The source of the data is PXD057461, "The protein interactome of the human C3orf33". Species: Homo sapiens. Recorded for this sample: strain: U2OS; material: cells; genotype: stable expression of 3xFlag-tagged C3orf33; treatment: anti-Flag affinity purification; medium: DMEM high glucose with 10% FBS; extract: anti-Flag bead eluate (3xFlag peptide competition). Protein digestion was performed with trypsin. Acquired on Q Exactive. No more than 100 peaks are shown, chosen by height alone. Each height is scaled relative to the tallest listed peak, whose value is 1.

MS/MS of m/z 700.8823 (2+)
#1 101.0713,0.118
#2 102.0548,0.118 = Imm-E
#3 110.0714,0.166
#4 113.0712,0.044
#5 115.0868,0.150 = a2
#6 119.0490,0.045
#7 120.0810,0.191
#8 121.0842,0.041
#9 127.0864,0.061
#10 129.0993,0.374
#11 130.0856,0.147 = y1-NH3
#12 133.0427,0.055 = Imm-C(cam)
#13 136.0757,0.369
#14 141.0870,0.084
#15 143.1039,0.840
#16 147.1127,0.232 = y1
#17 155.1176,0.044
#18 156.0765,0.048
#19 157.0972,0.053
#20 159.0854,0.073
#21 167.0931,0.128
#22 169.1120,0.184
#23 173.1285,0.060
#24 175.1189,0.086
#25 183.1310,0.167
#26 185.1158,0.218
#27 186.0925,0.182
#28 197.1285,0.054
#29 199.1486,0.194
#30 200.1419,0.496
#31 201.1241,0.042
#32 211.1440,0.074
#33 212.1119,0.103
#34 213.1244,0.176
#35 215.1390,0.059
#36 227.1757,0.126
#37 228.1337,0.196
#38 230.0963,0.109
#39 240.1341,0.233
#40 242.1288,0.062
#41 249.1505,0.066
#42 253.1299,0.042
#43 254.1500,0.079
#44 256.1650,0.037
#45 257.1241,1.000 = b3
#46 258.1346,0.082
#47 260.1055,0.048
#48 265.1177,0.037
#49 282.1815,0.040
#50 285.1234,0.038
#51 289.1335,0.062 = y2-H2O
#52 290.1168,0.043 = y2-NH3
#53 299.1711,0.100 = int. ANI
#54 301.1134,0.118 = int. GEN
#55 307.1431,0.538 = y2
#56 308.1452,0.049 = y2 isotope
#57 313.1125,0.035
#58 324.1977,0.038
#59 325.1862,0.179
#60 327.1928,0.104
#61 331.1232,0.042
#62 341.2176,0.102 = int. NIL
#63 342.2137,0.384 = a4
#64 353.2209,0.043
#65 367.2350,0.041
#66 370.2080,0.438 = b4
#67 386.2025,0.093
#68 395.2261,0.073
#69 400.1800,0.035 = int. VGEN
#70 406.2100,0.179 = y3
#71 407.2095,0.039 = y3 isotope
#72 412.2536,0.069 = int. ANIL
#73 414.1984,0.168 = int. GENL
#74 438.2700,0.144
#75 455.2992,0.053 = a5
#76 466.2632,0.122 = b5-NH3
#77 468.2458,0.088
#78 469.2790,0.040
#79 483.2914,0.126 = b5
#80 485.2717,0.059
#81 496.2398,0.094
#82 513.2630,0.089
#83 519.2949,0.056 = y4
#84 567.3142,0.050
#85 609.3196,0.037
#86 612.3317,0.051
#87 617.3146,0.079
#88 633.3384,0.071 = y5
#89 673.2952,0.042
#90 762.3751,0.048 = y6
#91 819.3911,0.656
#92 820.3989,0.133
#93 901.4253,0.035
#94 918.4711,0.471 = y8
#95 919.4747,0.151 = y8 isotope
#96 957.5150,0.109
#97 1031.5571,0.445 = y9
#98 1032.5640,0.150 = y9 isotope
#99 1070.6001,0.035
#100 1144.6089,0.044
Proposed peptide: AANILVGENLVC[+57.0215]K
Match confidence: very strong
Molecular formula: C60H105N17O19S; Monoisotopic mass: 1399.7493 Da; Mass error: +0.5 ppm; Explained intensity: 40%; Bond coverage: 9 of 12